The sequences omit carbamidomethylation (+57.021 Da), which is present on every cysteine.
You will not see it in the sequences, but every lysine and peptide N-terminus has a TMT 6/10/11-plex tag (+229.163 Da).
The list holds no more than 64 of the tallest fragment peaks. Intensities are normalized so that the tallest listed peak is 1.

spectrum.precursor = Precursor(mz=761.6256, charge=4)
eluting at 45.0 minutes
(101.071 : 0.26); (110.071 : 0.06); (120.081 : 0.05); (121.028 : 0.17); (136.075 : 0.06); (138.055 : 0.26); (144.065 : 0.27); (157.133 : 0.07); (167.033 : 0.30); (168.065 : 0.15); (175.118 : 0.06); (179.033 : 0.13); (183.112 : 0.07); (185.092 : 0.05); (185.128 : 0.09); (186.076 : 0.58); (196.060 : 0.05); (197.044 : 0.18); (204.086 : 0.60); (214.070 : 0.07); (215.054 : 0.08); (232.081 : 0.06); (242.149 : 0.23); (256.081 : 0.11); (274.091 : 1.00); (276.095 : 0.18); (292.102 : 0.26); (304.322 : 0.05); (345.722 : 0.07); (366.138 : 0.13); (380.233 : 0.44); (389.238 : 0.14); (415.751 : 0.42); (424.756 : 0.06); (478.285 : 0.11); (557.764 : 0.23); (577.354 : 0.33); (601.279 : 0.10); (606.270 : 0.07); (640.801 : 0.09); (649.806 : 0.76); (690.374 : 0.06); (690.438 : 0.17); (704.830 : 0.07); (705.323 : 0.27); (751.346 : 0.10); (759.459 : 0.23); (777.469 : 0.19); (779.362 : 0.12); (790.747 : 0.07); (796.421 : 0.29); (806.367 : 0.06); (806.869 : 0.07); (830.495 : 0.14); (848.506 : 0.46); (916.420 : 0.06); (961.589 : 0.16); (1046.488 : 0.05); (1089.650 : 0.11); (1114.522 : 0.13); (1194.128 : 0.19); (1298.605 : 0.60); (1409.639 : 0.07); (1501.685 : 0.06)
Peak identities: imm. Q = 101.071; imm. H = 110.071; imm. F = 120.081; ox HexNAc fragment = 138.055; ox HexNAc fragment = 144.065; internal AL-CO = 157.133; ox HexNAc-2H2O = 168.065; y1+ = 175.118; internal PS = 185.092; internal AL = 185.128; ox HexNAc-H2O = 186.076; ox HexNAc = 204.086; internal LQ = 242.149; ox NeuAc-H2O = 274.091; ox NeuAc = 292.102; ox HexHexNAc = 366.138; b2+ = 478.285; y10++ = 557.764; b3+ = 577.354; y11++ = 601.279; y12-H2O++ = 640.801; y12++ = 649.806; b4+ = 690.438; y13-H2O++ = 704.830; y13-NH3++ = 705.323; b5-H2O+ = 759.459; b5+ = 777.469; y7+ = 779.362; Y0+++ = 796.421; b6-H2O+ = 830.495; b6+ = 848.506; y8+ = 916.420; b7+ = 961.589; b8+ = 1089.650; y10+ = 1114.522; Y0++ = 1194.128; y12+ = 1298.605; y13-NH3+ = 1409.639
Best hit: TFVLSALQPSPTHSSSNTQR + O-linked sugar of composition HexNAc1Hex1NeuAc1 (+656.228 Da) (site open)
Certainty: 90%
Observed mass: 3042.473 Da

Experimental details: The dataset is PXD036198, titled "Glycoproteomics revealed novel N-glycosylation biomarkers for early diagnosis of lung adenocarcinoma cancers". The sample material stems from Homo sapiens. Sample details: material: blood plasma; extract: HILIC-enriched N-glycopeptides, deglycosylated with PNGase F; mixed groups: stage I lung adenocarcinoma and healthy controls. The digestion used trypsin. Setup: Q Exactive HF, HCD.